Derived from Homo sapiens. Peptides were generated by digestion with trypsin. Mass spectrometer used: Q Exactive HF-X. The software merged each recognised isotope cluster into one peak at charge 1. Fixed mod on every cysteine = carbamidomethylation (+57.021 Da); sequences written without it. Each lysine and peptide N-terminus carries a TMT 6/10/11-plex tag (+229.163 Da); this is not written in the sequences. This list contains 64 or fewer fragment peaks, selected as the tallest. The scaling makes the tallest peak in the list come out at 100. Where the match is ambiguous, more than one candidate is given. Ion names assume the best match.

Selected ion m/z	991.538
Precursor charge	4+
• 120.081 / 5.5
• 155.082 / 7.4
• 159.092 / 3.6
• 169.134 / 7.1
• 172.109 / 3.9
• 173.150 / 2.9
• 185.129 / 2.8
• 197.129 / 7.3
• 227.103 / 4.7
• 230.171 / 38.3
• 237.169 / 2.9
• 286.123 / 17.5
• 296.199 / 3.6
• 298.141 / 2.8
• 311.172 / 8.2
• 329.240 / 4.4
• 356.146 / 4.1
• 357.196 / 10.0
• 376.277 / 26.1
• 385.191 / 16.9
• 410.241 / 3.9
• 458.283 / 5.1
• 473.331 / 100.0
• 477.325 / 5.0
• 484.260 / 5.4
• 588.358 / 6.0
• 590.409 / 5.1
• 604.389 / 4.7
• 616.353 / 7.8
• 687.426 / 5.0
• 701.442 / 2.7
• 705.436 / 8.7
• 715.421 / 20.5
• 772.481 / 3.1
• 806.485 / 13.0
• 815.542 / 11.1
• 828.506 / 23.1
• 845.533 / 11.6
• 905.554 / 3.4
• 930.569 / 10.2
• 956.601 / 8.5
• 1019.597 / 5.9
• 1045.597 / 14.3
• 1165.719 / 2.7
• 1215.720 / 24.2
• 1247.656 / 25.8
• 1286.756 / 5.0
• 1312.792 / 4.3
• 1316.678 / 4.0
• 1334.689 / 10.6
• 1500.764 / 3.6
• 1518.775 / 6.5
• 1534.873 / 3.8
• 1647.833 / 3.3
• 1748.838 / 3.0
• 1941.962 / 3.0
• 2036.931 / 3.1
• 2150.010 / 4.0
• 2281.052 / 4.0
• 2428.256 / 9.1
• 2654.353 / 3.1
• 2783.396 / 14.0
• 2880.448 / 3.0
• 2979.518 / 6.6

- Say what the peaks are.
  376.277: y1 +K
473.331: y2 +P
237.169: y2²⁺
588.358: y3 +D
701.442: y4 +L
772.481: y5 +A
815.542: b3 +KLD
930.569: b4 +D
1045.597: b5 +D
1247.656: b7 +SD
1334.689: b8 +S
1518.775: b10 +PS
1941.962: b13 +FFE
2428.256: b15 +EK
2654.353: b17 +PE
2783.396: b18 +E
2880.448: b19 +P
2979.518: b20 +V
1316.678: b8-H2O
1500.764: b10-H2O
1647.833: b11-H2O
169.134: int(PV-CO)
185.129: int(LA)
197.129: int(PV)
227.103: int(PE)
296.199: int(PVV)
356.146: int(PEE)
616.353: int(EEK)
120.081: immonium F
230.171: intact tag

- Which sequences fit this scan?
  KLDDDSDSPSFFEEKPEEPVVLALDPK, 0.99

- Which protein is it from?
  Activity-dependent neuroprotector homeobox protein (ADNP, Q9H2P0), residues 731 to 757.

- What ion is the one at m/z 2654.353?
  m/z 2654.353 is labelled b17, which refers to the first 17 residues (KLDDDSDSPSFFEEKPE), charge 1+.